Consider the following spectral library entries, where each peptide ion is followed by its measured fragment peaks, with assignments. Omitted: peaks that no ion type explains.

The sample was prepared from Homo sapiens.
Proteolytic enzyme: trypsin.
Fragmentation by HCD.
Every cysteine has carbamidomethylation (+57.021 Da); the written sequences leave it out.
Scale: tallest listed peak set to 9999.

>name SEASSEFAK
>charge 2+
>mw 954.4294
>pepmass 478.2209
m/z, Intensität, Zuordnung
102.055, 811, imm(E)
120.081, 357, imm(F)
129.102, 1257, y1-H2O
130.086, 896, y1-NH3
147.113, 1539, y1
175.072, 173, int(SS)
189.087, 9999, a2
199.072, 290, b2-H2O
217.082, 6611, b2
218.150, 1276, y2
270.110, 300, b3-H2O
286.104, 243, int(SSE-H2O)
288.120, 670, b3
304.116, 363, int(SSE)
357.143, 502, b4-H2O
364.153, 402, int(SEF)
365.218, 1346, y3
469.220, 297, p-H2O 2+
581.293, 1327, y5
668.324, 3696, y6
739.362, 7958, y7
//
Confidence: 0.99

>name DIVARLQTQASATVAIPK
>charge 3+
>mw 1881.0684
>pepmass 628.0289
m/z, Intensität, Zuordnung
101.071, 699, imm(Q)
129.102, 989, y1-H2O
130.086, 449, y1-NH3
147.113, 1546, y1
201.123, 9999, a2
226.156, 251, y2-H2O
229.118, 2207, b2
230.114, 211, int(QT)
244.165, 4545, y2
272.162, 618, int(ATV)
310.178, 427, b3-H2O
328.190, 331, b3
357.251, 351, y3
428.293, 363, y4
555.317, 543, b5
668.420, 224, b6
777.954, 937, y15 2+
778.469, 258, b7-H2O
827.482, 1586, y16 2+
857.510, 1127, y9
897.524, 846, b8
//
Confidence: 0.99